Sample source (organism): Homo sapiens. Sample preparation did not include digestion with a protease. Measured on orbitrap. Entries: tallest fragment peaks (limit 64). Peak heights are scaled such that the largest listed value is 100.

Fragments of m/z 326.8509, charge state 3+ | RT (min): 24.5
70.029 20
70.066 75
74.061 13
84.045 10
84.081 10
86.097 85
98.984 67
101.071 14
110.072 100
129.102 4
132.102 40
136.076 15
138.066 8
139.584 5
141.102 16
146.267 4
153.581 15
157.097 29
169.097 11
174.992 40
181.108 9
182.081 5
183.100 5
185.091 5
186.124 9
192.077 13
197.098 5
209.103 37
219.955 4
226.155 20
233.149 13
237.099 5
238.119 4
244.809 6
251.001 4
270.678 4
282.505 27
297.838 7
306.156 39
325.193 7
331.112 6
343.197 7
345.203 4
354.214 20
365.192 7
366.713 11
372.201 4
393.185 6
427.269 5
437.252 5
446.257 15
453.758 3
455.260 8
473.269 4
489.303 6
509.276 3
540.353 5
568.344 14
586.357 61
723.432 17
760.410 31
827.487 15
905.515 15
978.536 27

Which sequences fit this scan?
SPAHPKQTL
Probability: 0.99

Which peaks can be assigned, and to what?
132.102 is y1 | 233.149 is y2 | 489.303 is y4 | 586.357 is y5 | 446.257 is y8^2+ | 297.838 is y8^3+ | 185.091 is b2 | 393.185 is b4 | 197.098 is b4^2+ | 343.197 is y3-H2O | 568.344 is y5-H2O | 437.252 is y8-H2O^2+ | 238.119 is b3-H2O | 365.192 is b7-NH3^2+ | 157.097 is a2 | 978.536 is precursor | 141.102 is int. PA-CO | 169.097 is int. PA | 181.108 is int. AH-CO | 209.103 is int. AH | 226.155 is int. PK | 306.156 is int. PAH | 354.214 is int. PKQ | 455.260 is int. PKQT | 70.066 is Imm-P | 74.061 is Imm-T | 84.045 is Imm-Q-NH3 | 84.081 is Imm-K-NH3 | 86.097 is Imm-L/I | 101.071 is Imm-Q | 110.072 is Imm-H